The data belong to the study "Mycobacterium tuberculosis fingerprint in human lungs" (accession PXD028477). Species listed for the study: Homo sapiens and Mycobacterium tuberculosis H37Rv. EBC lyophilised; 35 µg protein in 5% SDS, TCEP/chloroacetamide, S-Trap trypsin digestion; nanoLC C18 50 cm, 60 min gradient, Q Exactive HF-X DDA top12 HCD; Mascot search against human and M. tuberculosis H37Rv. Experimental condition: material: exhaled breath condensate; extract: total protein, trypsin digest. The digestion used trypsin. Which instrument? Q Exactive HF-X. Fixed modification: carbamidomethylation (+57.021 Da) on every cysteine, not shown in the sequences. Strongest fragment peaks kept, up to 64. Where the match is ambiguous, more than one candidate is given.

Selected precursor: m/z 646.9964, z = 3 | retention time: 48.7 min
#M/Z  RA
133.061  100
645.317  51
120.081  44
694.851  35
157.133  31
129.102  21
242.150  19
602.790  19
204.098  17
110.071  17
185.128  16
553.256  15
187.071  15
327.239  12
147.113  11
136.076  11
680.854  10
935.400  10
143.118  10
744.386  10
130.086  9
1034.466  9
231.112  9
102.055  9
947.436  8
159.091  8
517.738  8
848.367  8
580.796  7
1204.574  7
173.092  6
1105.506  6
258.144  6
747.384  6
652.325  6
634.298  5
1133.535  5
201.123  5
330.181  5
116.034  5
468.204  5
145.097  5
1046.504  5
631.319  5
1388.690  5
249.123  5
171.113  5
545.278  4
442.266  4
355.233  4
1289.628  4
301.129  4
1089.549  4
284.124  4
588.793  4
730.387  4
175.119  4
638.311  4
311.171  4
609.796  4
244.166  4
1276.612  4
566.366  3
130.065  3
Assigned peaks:
133.06  y1 +N
204.10  y2 +A
185.13  b2 +AL
242.15  b3 +G
355.23  b4 +I
442.27  b5 +S
1089.55  b10
545.28  b10^2
580.80  b11^2 +A
1289.63  b12 +E
645.32  b12^2
1388.69  b13 +V
694.85  b13^2
744.39  b14^2 +V
116.03  y1-NH3
187.07  y2-NH3
157.13  a2
327.24  a4
143.12  internal LG-CO
145.10  internal TA-CO
171.11  internal LG
173.09  internal TA
201.12  internal IS
231.11  internal FT-H2O
249.12  internal FT
258.14  internal GIS
102.06  immonium E
110.07  immonium H
120.08  immonium F
Top hit: ALGISPFHEHAEVVFTAN
Confidence: 99%
Other contenders: none close
Share of listed intensity explained: 65%
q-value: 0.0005
From protein: Transthyretin (TTR, P02766)
Protein positions: 101-118
Taxon: Homo sapiens
Observed mass: 1937.967 Da
Termini: one end was not made by the enzyme
Order not fixed by the main ion series: A1-L2, P6-H10, F15-T16